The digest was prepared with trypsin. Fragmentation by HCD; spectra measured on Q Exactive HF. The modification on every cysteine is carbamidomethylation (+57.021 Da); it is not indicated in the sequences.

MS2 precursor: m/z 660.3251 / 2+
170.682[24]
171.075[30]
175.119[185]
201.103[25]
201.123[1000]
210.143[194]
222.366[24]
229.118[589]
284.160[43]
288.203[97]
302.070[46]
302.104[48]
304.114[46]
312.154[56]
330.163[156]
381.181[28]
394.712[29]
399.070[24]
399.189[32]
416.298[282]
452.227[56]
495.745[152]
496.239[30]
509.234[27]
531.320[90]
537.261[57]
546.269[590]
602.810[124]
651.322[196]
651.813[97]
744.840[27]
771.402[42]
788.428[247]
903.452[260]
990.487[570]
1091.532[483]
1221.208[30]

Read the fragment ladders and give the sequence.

The neutral mass of the precursor (m/z 660.3251, 2+) is 1318.636 Da.

For the y series, read from the C-terminus and start from water plus a proton (19.018):
y1 175.119: +156.101 = R
y2 288.203: +113.084 = L/I
y3 416.298: +128.095 = K
y4 531.320: +115.022 = D
y6 788.428: +257.108 = possibly A + W, or E + Q
y7 903.452: +115.024 = D
y8 990.487: +87.035 = S
y9 1091.532: +101.045 = T
From the final y ion to the full peptide (MH+): 228.11 = possibly D + L/I, or E + V, or M + P

Start at 1.007 (a proton) and follow the b series from the N-terminus:
b2 229.118: +228.111 = possibly D + L/I, or E + V, or M + P
b3 330.163: +101.045 = T

Together the steps give [gap 228.111]TSD[gap 257.108]DKLR, with each open stretch written as its mass. L = Leu or Ile.

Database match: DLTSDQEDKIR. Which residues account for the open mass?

DL accounts for the 228.111 gap (calc. 228.111).
QE accounts for the 257.108 gap (calc. 257.101).
The peptide's calculated mass is 1318.636 Da.

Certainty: confident
Annotation:
- y1, 175.119
- a2, 201.123
- b2, 229.118
- y2, 288.203
- int. TSD, 304.114
- b3-18, 312.154
- b3, 330.163
- y6^2, 394.712
- b4-18, 399.189
- y3, 416.298
- y7^2, 452.227
- y8^2, 495.745
- y4, 531.320
- y9-18^2, 537.261
- y9^2, 546.269
- y10^2, 602.810
- prec-18^2, 651.322
- prec-17^2, 651.813
- y6-17, 771.402
- y6, 788.428
- y7, 903.452
- y8, 990.487
- y9, 1091.532